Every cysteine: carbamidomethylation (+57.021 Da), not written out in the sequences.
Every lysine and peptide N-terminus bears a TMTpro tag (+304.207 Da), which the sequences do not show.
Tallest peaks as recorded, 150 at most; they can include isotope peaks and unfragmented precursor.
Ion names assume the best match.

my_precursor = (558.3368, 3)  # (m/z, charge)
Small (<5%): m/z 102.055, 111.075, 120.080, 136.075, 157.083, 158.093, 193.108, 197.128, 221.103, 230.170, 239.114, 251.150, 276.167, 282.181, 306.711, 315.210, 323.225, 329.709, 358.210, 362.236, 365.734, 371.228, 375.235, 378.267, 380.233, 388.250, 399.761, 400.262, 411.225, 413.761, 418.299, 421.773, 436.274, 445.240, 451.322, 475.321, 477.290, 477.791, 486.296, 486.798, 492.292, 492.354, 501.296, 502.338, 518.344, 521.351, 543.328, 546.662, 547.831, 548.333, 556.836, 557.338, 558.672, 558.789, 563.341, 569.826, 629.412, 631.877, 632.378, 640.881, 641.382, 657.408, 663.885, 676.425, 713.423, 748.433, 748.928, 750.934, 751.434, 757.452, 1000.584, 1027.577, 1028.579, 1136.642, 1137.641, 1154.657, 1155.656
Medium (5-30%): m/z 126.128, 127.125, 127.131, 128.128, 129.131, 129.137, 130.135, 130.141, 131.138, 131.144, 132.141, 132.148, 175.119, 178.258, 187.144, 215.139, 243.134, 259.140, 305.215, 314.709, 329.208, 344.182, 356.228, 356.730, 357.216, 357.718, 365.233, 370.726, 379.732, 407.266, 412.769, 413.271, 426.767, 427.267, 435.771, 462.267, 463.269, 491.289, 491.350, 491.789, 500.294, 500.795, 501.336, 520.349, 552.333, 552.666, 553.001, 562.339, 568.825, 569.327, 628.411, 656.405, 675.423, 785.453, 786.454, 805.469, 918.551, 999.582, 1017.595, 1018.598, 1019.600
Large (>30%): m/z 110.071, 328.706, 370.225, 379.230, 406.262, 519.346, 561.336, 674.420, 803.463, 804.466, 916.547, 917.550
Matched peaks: 175.12 [y1 +R]; 276.17 [y2 +T]; 375.24 [y3 +V]; 462.27 [y4 +S]; 561.34 [y5 +V]; 674.42 [y6 +I]; 803.46 [y7 +E]; 916.55 [y8 +L]; 1017.60 [y9 +T]; 1154.66 [y10 +H]; 406.26 [b1 +T]; 519.35 [b2 +L]; 656.41 [b3 +H]; 328.71 [b3^2]; 757.45 [b4 +T]; 379.23 [b4^2]; 435.77 [b5^2 +L]; 999.58 [b6 +E]; 500.29 [b6^2]; 158.09 [y1-NH3]; 259.14 [y2-NH3]; 358.21 [y3-NH3]; 445.24 [y4-NH3]; 543.33 [y5-H2O]; 785.45 [y7-H2O]; 1136.64 [y10-H2O]; 568.83 [y10-H2O^2]; 501.34 [b2-H2O]; 370.23 [b4-H2O^2]; 426.77 [b5-H2O^2]; 491.29 [b6-H2O^2]; 547.83 [b7-H2O^2]; 640.88 [b9-H2O^2]; 378.27 [a1]; 491.35 [a2]; 628.41 [a3]; 552.33 [precursor-H2O^3]; 187.14 [int TL-CO]; 197.13 [int TL-H2O]; 215.14 [int TL]; 221.10 [int HT-H2O]; 239.11 [int HT]; 243.13 [int LE]; 251.15 [int LH]; 344.18 [int TLE]; 102.06 [imm(E)]; 110.07 [imm(H)]; 305.22 [tag ion]; 126.13 [reporter]; 127.13 [reporter]; 127.13 [reporter]; 128.13 [reporter]; 129.13 [reporter]; 129.14 [reporter]; 130.14 [reporter]; 130.14 [reporter]; 131.14 [reporter]; 131.14 [reporter]; 132.14 [reporter]; 132.15 [reporter]; 111.08 [imm(H) isotope]; 329.21 [b3^2 isotope]; 329.71 [b3^2 2nd isotope]; 370.73 [b4-H2O^2 isotope]; 371.23 [b4-H2O^2 2nd isotope]; 379.73 [b4^2 isotope]; 380.23 [b4^2 2nd isotope]; 407.27 [b1 isotope]; 427.27 [b5-H2O^2 isotope]; 436.27 [b5^2 isotope]; 463.27 [y4 isotope]; 491.79 [b6-H2O^2 isotope]; 492.29 [b6-H2O^2 2nd isotope]; 492.35 [a2 isotope]; 500.80 [b6^2 isotope]; 501.30 [b6^2 2nd isotope]; 502.34 [b2-H2O isotope]; 520.35 [b2 isotope]; 521.35 [b2 2nd isotope]; 562.34 [y5 isotope]; 563.34 [y5 2nd isotope]; 569.33 [y10-H2O^2 isotope]; 569.83 [y10-H2O^2 2nd isotope]; 629.41 [a3 isotope]; 641.38 [b9-H2O^2 isotope]; 657.41 [b3 isotope]; 675.42 [y6 isotope]; 676.43 [y6 2nd isotope]; 786.45 [y7-H2O isotope]; 804.47 [y7 isotope]; 805.47 [y7 2nd isotope]; 917.55 [y8 isotope]; 918.55 [y8 2nd isotope]; 1000.58 [b6 isotope]; 1018.60 [y9 isotope]; 1019.60 [y9 2nd isotope]; 1137.64 [y10-H2O isotope]
Likeliest peptide: TLHTLEIVSVTR [99%]
PTMs: only the fixed ones | Backbone bonds with an ion: 11 of 11 | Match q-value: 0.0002

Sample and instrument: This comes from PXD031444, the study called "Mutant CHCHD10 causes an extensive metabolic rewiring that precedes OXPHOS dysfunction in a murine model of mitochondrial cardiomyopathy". Sampled organism(s): Mus musculus. Sample conditions: material: heart. Digested with trypsin. The instrument was Orbitrap Fusion Lumos, and the fragmentation method was HCD.